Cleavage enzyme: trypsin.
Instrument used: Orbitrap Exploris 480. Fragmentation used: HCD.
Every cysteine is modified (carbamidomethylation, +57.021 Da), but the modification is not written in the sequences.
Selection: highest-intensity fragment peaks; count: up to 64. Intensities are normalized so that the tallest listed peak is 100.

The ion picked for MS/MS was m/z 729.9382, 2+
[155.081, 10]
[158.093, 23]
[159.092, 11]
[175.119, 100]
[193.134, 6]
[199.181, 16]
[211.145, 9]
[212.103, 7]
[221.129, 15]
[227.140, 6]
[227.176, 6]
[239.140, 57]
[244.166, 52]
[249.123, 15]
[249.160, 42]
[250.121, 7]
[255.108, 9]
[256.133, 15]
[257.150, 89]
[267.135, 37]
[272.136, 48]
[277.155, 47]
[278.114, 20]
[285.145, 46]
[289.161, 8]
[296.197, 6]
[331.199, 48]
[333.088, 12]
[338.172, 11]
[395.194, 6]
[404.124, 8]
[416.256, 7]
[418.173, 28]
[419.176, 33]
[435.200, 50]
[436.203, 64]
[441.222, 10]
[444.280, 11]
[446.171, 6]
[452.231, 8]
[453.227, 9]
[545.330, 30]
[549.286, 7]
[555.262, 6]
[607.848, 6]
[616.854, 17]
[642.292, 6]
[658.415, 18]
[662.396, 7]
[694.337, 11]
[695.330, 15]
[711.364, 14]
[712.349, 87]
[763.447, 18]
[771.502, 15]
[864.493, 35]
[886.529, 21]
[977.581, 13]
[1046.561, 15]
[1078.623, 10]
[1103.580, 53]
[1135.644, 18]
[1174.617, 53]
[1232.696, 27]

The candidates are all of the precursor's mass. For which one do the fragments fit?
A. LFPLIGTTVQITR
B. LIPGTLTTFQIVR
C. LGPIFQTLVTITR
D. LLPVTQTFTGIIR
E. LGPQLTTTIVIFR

B - LIPGTLTTFQIVR.

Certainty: near certain
Peak labels: 175.119 (y1); 662.396 (y5); 763.447 (y6); 864.493 (y7); 977.581 (y8); 1078.623 (y9); 1135.644 (y10); 1232.696 (y11); 616.854 (y11++); 227.176 (b2); 158.093 (y1-NH3); 607.848 (y11-H2O++); 199.181 (a2)